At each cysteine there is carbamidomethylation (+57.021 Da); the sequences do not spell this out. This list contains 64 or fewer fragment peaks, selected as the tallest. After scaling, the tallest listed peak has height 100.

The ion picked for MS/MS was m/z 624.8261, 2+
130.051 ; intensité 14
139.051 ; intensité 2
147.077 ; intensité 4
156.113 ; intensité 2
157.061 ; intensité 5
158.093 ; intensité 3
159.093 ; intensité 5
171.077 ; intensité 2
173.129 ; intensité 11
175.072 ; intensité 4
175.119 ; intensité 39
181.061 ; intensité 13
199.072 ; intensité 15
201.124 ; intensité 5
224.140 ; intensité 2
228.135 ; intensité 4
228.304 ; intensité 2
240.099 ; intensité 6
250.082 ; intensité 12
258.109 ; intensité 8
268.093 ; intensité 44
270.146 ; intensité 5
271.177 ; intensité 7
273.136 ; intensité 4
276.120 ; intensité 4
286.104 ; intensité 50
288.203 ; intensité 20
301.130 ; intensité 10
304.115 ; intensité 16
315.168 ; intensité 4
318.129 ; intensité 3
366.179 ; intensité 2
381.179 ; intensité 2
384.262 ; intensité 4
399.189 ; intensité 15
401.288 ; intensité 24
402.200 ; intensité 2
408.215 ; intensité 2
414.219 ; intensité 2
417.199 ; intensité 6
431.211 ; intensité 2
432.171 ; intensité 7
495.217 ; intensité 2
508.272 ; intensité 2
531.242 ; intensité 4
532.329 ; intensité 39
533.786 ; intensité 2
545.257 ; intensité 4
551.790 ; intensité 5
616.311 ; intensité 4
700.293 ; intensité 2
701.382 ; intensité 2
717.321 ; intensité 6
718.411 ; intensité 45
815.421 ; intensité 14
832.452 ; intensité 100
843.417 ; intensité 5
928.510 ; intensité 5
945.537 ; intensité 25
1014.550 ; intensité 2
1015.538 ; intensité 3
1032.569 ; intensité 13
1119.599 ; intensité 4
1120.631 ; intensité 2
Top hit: (+42.01)-SSSLNWMIIR (prob. 0.99)
Modifications: acetylation on the N-terminus
Elemental formula: C55H89N15O16S
Theoretical neutral mass: 1247.6332 Da
Explained intensity: 83%
Bonds covered: 9 of 9
Species: Bombyx mori
Observed mass: 1247.638 Da
Peak assignments: y1 at 175.119; y2 at 288.203; y3 at 401.288; y4 at 532.329; y5 at 718.411; y6 at 832.452; y7 at 945.537; y8 at 1032.569; y9 at 1119.599; b1 at 130.051; b3 at 304.115; b4 at 417.199; b5 at 531.242; b6 at 717.321; y1-NH3 at 158.093; y2-NH3 at 271.177; y3-NH3 at 384.262; y5-NH3 at 701.382; y6-NH3 at 815.421; y6-NH3^2 at 408.215; y7-NH3 at 928.510; y8-H2O at 1014.550; y8-NH3 at 1015.538; y8-NH3^2 at 508.272; y9-NH3^2 at 551.790; b2-H2O at 199.072; b3-H2O at 286.104; b4-H2O at 399.189; b6-NH3 at 700.293; a3 at 276.120; prec-NH3^2 at 616.311; int(SS-CO) at 147.077; int(SS-H2O) at 157.061; int(SL-CO) at 173.129; int(SS) at 175.072; int(SL) at 201.124; int(LN) at 228.135; int(NW-CO) at 273.136; int(NW) at 301.130; int(SLN) at 315.168; int(WM) at 318.129; int(SSLN) at 402.200; int(WMI) at 431.211; int(NWM) at 432.171; int(LNWM) at 545.257; immonium W at 159.093

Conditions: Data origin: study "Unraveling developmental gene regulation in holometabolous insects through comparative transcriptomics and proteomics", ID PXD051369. Derived from Bombyx mori. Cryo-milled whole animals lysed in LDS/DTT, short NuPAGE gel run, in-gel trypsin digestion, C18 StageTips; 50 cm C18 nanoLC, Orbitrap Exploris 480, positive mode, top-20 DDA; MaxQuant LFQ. Recorded for this sample: material: whole animal; time: pupa, day 3 post-pupation; stage: pupa. Cleaved with trypsin. Instrument: Orbitrap Exploris 480 (fragmentation by HCD).